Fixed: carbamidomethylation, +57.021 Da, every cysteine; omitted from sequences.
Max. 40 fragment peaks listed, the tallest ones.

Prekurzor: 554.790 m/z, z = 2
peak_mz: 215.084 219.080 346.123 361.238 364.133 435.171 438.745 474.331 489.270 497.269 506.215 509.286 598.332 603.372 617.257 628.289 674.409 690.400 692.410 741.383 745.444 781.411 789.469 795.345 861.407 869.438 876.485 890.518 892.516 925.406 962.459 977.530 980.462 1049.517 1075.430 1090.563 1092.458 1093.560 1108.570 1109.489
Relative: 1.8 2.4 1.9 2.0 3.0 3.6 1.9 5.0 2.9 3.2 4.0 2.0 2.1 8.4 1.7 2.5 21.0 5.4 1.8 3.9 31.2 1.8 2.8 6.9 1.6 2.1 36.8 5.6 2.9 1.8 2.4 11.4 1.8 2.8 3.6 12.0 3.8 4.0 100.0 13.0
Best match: MTMAAEIK[hydroxyisobutyryl]K (85%); alternatively none of these (15%)
Elemental formula: C47H85N11O15S2; Bond coverage: 8 of 8; Cleavage: one end was not made by the enzyme
Fragment ions:
  215.084 b2-H2O
  346.123 b3-H2O
  361.238 y2
  364.133 b3
  435.171 b4
  438.745 y7(2+)
  474.331 y3
  489.270 y8(2+)
  506.215 b5
  603.372 y4
  674.409 y5
  745.444 y6
  876.485 y7
  962.459 b8
  977.530 y8
  1108.570 precursor

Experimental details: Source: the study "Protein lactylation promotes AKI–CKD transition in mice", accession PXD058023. Species sampled: Mus musculus. Sample details: material: kidney. Protease: trypsin. Mass spectrometer used: timsTOF Pro. The peak lists were processed by MaxQuant, which moves fragments of known charge to their 1+ m/z.